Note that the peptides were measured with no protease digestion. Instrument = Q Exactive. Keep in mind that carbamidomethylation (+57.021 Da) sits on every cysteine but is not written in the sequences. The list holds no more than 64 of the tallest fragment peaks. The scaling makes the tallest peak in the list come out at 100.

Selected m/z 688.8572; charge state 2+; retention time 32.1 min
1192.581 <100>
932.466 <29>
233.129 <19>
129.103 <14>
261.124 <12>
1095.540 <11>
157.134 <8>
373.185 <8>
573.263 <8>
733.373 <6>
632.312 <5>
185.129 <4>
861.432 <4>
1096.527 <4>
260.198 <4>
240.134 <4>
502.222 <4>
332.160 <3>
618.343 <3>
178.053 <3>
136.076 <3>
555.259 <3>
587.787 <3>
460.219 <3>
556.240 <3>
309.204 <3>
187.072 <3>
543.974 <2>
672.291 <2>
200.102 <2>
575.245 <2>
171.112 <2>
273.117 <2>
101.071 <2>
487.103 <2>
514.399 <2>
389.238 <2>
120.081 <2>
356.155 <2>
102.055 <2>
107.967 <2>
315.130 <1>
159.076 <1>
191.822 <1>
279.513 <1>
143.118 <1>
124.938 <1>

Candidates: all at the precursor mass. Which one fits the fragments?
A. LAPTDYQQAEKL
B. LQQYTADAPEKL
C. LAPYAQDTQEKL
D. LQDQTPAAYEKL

C
Matches (b and y ions) = 6 for A, 3 for B, 10 for C and 3 for D.

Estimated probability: 99%
Interpreted peaks:
y10 1192.581
y8 932.466
internal PY-CO 233.129
internal PY 261.124
y9 1095.540
a2 157.134
y6 733.373
y11++ 632.312
b2 185.129
y7 861.432
y2 260.198
internal APY 332.160
y5 618.343
imm(Y) 136.076
y10-H2O++ 587.787
internal PYAQ 460.219
internal AQ 200.102
internal PYAQD 575.245
imm(Q) 101.071
y3 389.238
imm(E) 102.055
internal AQD 315.130